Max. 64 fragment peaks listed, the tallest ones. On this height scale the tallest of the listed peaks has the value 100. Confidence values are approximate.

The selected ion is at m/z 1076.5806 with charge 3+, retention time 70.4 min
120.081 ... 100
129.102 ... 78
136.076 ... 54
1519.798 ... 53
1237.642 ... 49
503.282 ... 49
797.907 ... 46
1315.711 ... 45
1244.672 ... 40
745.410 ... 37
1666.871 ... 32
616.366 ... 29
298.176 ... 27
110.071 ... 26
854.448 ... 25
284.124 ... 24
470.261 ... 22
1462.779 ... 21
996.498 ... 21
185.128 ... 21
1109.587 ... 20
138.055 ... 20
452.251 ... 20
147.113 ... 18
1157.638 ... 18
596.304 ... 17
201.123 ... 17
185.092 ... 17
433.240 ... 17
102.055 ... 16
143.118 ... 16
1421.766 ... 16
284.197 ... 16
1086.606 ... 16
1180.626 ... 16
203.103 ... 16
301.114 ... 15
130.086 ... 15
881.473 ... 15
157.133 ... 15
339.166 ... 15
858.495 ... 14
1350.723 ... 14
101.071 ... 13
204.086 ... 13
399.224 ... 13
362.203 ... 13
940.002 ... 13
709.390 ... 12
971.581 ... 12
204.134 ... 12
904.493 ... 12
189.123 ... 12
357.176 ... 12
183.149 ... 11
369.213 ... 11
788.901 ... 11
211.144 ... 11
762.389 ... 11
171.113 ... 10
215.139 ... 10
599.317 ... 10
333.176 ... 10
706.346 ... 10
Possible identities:
- NGESVKLHLETDSLALVALGALDTALYAAGSK: 0.99
PTMs: none
Monoisotopic mass: 3226.7085 Da
Precursor mass error: +3.5 ppm
Matched intensity: 39%
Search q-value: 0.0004
Assignments:
| m/z | ion |
|---|---|
| 147.113 | y1 |
| 362.203 | y4 |
| 433.240 | y5 |
| 596.304 | y6 |
| 709.390 | y7 |
| 881.473 | y9 |
| 996.498 | y10 |
| 1109.587 | y11 |
| 1180.626 | y12 |
| 1237.642 | y13 |
| 1350.723 | y14 |
| 1421.766 | y15 |
| 301.114 | b3 |
| 762.389 | b14^2 |
| 797.907 | b15^2 |
| 854.448 | b16^2 |
| 129.102 | y1-H2O |
| 130.086 | y1-NH3 |
| 788.901 | b15-H2O^2 |
| 284.197 | internal ALV |
| 357.176 | internal GALD |
| 102.055 | immonium E |
| 110.071 | immonium H |
| 136.076 | immonium Y |
Probable second peptide in the scan: TTLTAFGFASADLIEIGLEGK, 2+, precursor 1077.57. Ions: b2 203.103, y2 204.134, y3 333.176, y5 503.282, y6 616.366, y7 745.410, y8 858.495, y9 971.581, y10 1086.606, y11 1157.638, y12 1244.672, y13 1315.711, y14 1462.779, y15 1519.798, y16 1666.871

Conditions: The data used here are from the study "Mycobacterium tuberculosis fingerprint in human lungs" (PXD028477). Organisms in this study: Homo sapiens and Mycobacterium tuberculosis H37Rv. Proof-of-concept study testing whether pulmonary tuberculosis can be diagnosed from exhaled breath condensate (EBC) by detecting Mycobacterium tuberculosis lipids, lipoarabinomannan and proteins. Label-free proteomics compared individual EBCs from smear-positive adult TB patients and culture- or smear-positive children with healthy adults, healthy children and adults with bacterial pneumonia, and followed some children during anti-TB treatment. Experimental condition: material: exhaled breath condensate; extract: total protein, trypsin digest. Digestion of the proteins employed trypsin. Recorded on Q Exactive HF-X.